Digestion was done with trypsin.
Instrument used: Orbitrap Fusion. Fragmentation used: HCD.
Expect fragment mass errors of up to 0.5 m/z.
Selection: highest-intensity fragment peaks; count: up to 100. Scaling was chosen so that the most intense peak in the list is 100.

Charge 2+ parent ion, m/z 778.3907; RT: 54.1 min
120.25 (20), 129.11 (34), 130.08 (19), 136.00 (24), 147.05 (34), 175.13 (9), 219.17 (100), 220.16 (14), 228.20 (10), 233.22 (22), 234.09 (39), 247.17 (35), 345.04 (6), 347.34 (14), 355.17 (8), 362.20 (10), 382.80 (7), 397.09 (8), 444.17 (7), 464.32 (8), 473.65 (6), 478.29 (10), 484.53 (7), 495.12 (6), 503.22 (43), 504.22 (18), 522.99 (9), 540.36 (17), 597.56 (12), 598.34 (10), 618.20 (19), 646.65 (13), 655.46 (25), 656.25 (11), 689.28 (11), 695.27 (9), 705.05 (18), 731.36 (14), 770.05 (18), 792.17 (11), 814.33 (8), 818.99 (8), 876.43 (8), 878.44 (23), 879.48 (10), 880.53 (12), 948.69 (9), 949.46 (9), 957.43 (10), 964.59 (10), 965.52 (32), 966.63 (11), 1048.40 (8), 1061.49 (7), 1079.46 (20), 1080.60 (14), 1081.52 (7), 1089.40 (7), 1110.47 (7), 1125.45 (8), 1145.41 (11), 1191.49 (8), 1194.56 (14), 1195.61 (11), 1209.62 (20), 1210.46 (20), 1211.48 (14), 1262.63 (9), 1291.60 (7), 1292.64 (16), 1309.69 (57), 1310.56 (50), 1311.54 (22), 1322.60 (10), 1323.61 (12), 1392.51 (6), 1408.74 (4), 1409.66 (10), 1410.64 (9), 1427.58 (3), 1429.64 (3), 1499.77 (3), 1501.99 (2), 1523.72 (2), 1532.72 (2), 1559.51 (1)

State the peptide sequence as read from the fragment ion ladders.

The precursor appears at m/z 778.3907 with charge 2+; its neutral mass is 1554.767 Da.

y series, reading in from the C-terminus, initial value water plus a proton (19.018):
y1 147.05: +128.03 = K/Q
y2 234.09: +87.04 = S
y3 347.34: +113.25 = L/I
y5 618.20: +270.86 = tentatively D + R, order unknown
y6 731.36: +113.16 = L/I
y7 878.44: +147.08 = F
y8 965.52: +87.08 = S
y9 1079.46: +113.94 = N
y10 1194.56: +115.10 = D
y11 1309.69: +115.13 = D
y12 1408.74: +99.05 = V
Subtract the last y ion from the whole peptide (MH+): 147.03 = F

b ladder, read from the N-terminal end, beginning with a proton (1.007):
b2 247.17: +246.16 = tentatively D + M, or F + V, or M(+15.99) + V, order unknown
b3 362.20: +115.03 = D
b(n) 1209.62: +847.42 = a stretch that the mass alone does not identify
b(n) 1322.60: +112.98 = L/I
b(n) 1409.66: +87.06 = S
The last b ion falls 128.10 short of MH+ minus water, which corresponds to K/Q

The steps fix FVDDNSFL{270.86}LS(K/Q), where a mass stands for residues that they leave open. Leu and Ile weigh the same, so both are written L.

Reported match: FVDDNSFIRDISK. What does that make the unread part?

RD accounts for the 270.86 gap (calc. 271.128).
Whole peptide: calculated 1554.768 Da, measured 1554.767.

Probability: 0.99
Ions assigned:
ion	m/z
y1-H2O	129.11
y1	147.05
a2	219.17
y2	234.09
b2	247.17
b3-NH3	345.04
y3	347.34
b3	362.20
y4-H2O	444.17
y9²⁺	540.36
y5	618.20
y11²⁺	655.46
y12²⁺	705.05
y6	731.36
y7	878.44
y7 isotope	879.48
y8	965.52
y8 isotope	966.63
y9-H2O	1061.49
y9	1079.46
y9 isotope	1080.60
b10-H2O	1191.49
y10	1194.56
y10 isotope	1195.61
b10	1209.62
b10 isotope	1210.46
y11-H2O	1291.60
y11-NH3	1292.64
y11	1309.69
y11 isotope	1310.56
b11	1322.60
b12-NH3	1392.51
y12	1408.74
b12	1409.66
b12 isotope	1410.64